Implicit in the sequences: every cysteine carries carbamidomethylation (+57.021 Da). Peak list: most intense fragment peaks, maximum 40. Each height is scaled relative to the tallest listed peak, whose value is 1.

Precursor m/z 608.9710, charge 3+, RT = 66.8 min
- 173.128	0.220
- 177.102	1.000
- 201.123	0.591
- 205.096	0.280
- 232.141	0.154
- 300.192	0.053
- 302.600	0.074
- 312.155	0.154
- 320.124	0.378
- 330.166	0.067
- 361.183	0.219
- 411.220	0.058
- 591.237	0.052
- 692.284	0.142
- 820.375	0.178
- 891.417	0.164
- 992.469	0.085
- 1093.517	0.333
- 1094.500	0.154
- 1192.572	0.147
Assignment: GFDITVVTTAKTDDEGR
Chance of being right: 99%
PTMs: none
Formula: C77H125N21O30
Share of listed intensity explained: 94%
Cleavages seen: 11 of 16
Precursor neutral mass: 1823.891 Da
Stretches of unproven order: G1-F2, I4-V6, G16-R17
Ion assignments:
- 173.128	0.220 (int TV-CO)
- 177.102	1.000 (a2)
- 201.123	0.591 (int TV)
- 205.096	0.280 (b2)
- 232.141	0.154 (y2)
- 300.192	0.053 (int TVV)
- 302.600	0.074 (unknown)
- 312.155	0.154 (int DIT-H2O)
- 320.124	0.378 (b3)
- 330.166	0.067 (int DIT)
- 361.183	0.219 (y3)
- 411.220	0.058 (unknown)
- 591.237	0.052 (y5)
- 692.284	0.142 (y6)
- 820.375	0.178 (y7)
- 891.417	0.164 (y8)
- 992.469	0.085 (y9)
- 1093.517	0.333 (y10)
- 1094.500	0.154 (unknown)
- 1192.572	0.147 (y11)

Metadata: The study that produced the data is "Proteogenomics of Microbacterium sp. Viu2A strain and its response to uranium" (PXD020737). Species sampled: Microbacterium sp. Recorded for this sample: strain: Viu2A. Proteolytic enzyme: trypsin. The instrument was Q Exactive HF.